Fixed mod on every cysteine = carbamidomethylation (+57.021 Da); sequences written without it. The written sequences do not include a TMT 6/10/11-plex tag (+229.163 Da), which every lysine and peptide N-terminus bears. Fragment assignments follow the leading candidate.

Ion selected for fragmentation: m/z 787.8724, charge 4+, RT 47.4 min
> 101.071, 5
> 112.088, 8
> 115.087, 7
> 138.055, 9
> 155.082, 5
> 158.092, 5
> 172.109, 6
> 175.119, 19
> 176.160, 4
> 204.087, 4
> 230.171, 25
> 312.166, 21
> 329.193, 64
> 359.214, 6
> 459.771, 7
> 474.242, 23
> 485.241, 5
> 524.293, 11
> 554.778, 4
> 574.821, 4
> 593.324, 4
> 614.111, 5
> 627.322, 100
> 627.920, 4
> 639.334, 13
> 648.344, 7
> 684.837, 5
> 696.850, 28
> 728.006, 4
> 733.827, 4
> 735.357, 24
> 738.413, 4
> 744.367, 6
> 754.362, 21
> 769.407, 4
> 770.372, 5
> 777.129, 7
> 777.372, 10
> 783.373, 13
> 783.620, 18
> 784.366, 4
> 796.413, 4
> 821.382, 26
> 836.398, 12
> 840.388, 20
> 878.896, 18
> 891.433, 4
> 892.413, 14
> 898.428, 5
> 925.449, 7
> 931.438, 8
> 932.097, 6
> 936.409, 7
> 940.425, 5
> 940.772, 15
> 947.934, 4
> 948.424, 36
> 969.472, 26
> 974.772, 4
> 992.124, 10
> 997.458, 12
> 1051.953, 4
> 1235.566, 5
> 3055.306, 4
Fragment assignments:
  101.07 immonium Q
  112.09 immonium R-NH3
  155.08 PG internal
  158.09 y1-NH3
  175.12 y1
  230.17 cleaved tag
  312.17 y3-NH3
  329.19 y3
  359.21 b1
  459.77 b4++
  474.24 b2
  485.24 y9++
  524.29 b5++
  554.78 y10-NH3++
  574.82 b6++
  627.32 y12++
  639.33 b7++
  684.84 y13++
  696.85 b8++
  735.36 y14++
  744.37 y7
  754.36 b9++
  783.37 p-H2O++++
  783.62 p-NH3++++
  784.37 y15-NH3++
  821.38 y16++
  840.39 b11++
  878.90 y17++
  892.41 y23+++
  936.41 y18++
  940.77 b22+++
  948.42 b13++
  969.47 y9
  992.12 b24+++
Rank 1: EDSKETEN(deam)DGDTDGARPQASQEPGR
Reliability: 99%
Modifications: deamidation on N8 | Error: +0.3 ppm | Matched intensity: 78% | Stretches of unproven order: S3-K4, G10-D11, G14-R16, P17-Q18, A19-E22, P23-G24

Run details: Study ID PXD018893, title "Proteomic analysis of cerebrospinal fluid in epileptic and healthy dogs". Organism of origin: Canis lupus familiaris. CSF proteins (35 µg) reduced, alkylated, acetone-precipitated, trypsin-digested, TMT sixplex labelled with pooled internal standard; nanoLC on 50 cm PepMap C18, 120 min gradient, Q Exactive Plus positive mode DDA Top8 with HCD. The sample: material: cerebrospinal fluid. Peptides were generated by digestion with trypsin. Instrument for these spectra: Q Exactive Plus.